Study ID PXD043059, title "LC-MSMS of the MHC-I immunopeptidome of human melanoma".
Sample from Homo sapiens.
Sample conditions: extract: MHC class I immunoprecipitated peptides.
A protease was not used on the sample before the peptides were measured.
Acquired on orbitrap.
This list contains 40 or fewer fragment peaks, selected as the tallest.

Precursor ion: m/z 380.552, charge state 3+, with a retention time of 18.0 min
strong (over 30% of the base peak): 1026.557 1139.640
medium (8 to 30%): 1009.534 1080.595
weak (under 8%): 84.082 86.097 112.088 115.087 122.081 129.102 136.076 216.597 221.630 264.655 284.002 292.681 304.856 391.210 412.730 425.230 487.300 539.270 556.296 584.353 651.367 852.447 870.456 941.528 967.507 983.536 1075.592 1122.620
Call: RERNPQARI - probable, 90%
Mods: none
Formula: C46H82N20O14
Explained intensity: 40%
Bonds covered: 6 of 8
Protein: Suppressor of tumorigenicity 7 protein (ST7, Q9NRC1)
Protein positions: 195-203
Neutral mass: 1138.634 Da
Order taken from the database: E2-R3, R8-I9
Assignments: {"86.097": "immonium L/I", "112.088": "immonium R-NH3", "221.630": "b3++", "292.681": "y5++", "391.210": "b6++", "425.230": "b3-NH3", "487.300": "y4", "539.270": "b4-NH3", "556.296": "b4", "584.353": "y5", "852.447": "b7", "983.536": "y8", "1139.640": "parent"}